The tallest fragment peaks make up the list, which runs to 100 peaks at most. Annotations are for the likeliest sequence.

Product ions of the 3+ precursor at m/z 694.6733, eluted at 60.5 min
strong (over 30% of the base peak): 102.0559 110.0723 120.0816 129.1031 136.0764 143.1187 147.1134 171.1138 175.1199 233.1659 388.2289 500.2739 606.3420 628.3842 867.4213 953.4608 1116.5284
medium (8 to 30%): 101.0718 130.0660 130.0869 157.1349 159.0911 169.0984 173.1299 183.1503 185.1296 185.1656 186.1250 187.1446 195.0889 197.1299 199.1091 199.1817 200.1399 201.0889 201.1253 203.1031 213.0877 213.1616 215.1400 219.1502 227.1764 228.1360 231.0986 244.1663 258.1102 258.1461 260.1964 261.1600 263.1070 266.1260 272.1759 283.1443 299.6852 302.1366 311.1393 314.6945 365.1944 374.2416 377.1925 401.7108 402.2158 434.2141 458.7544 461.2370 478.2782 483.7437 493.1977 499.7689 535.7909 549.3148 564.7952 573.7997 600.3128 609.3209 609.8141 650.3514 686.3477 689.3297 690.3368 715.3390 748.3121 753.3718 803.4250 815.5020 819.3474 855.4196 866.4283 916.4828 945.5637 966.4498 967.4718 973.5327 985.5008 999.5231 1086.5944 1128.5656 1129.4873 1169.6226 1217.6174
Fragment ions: immonium E = 102.0559, immonium H = 110.0723, immonium F = 120.0816, y_1-H2O = 129.1031, y_1-NH3 = 130.0869, immonium Y = 136.0764, y_1 = 147.1134, b_2 = 195.0889, y_2 = 260.1964, b_3 = 266.1260, b_4 = 365.1944, y_3 = 374.2416, b_8++ = 377.1925, b_9++ = 434.2141, b_5 = 478.2782, b_10++ = 483.7437, internal SEFE = 493.1977, b_6 = 549.3148, b_7 = 606.3420, y_5 = 650.3514, b_8 = 753.3718, y_7 = 866.4283, b_9 = 867.4213, y_8 = 953.4608, y_9 = 1116.5284
First choice: GHAVLAGM[Oxidation]NVYSSEFENIK
P(correct): 99%
Mods: oxidation on M8
Monoisotopic mass: 2080.9888 Da
Mass error: +4.5 ppm
Bond coverage: 15 of 18
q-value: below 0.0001
From protein: Protein disulfide-isomerase A5 (PDIA5, Q14554)
Species: Homo sapiens
Measured neutral mass: 2080.998 Da

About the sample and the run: This sample is of Homo sapiens origin. Conditions of this sample: strain: U-2 OS; material: cells. Protease used: trypsin. Note that the data were acquired on Q Exactive HF with HCD fragmentation.